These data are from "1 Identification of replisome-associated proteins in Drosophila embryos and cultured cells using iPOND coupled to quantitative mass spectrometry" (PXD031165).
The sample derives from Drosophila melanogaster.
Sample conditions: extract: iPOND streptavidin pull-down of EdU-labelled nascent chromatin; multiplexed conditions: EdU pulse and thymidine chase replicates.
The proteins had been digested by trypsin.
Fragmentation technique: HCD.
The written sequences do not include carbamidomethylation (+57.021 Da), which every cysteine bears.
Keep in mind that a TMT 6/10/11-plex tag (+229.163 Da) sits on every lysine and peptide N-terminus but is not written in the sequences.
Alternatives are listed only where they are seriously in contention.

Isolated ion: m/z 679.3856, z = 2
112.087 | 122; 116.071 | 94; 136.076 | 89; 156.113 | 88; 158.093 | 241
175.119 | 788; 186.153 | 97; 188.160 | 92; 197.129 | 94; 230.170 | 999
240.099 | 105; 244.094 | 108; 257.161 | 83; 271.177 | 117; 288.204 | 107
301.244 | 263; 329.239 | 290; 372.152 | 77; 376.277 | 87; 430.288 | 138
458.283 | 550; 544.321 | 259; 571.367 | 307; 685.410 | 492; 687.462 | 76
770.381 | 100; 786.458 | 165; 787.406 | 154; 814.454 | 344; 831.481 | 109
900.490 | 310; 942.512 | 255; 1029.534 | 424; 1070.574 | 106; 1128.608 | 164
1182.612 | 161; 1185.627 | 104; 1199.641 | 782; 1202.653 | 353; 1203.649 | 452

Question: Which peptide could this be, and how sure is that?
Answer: VEINEQQLR
How sure: 99%

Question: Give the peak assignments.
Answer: 112.087 [imm R-NH3] | 158.093 [y1-NH3] | 175.119 [y1] | 230.170 [intact tag] | 244.094 [int. NE] | 271.177 [y2-NH3] | 288.204 [y2] | 301.244 [a1] | 329.239 [b1] | 372.152 [int. NEQ] | 430.288 [a2] | 458.283 [b2] | 544.321 [y4] | 571.367 [b3] | 685.410 [b4] | 770.381 [y6-NH3] | 786.458 [a5] | 787.406 [y6] | 814.454 [b5] | 900.490 [y7] | 942.512 [b6] | 1029.534 [y8] | 1070.574 [b7]